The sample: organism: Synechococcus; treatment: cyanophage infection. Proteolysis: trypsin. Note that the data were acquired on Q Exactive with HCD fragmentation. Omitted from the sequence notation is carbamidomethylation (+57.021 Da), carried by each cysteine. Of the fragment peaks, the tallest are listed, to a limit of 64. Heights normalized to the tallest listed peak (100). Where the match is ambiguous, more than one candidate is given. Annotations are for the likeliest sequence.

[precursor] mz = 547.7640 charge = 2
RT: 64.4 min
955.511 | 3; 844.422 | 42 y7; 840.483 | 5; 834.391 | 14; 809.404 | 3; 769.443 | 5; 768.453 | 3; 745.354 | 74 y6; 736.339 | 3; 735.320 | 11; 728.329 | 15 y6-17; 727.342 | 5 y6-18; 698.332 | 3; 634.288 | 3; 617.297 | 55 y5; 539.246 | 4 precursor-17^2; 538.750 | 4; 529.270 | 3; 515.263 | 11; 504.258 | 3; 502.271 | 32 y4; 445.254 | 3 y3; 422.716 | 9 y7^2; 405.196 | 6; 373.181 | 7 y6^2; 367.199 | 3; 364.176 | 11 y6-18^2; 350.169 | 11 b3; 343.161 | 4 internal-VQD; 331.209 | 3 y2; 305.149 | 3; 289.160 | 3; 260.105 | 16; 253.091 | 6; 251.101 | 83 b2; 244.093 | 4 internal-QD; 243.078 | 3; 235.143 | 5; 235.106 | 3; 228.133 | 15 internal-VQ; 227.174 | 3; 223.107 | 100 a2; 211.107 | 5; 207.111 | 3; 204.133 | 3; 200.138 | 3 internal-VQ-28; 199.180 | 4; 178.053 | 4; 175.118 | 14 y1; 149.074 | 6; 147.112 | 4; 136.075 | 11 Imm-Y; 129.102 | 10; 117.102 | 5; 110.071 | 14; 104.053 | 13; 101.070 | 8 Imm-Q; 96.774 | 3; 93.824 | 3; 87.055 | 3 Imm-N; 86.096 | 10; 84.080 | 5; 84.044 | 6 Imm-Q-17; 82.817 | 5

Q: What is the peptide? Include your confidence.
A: SYVQDGNK[+27.9949]R
Match probability: 90%

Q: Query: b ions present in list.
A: b2 and b3.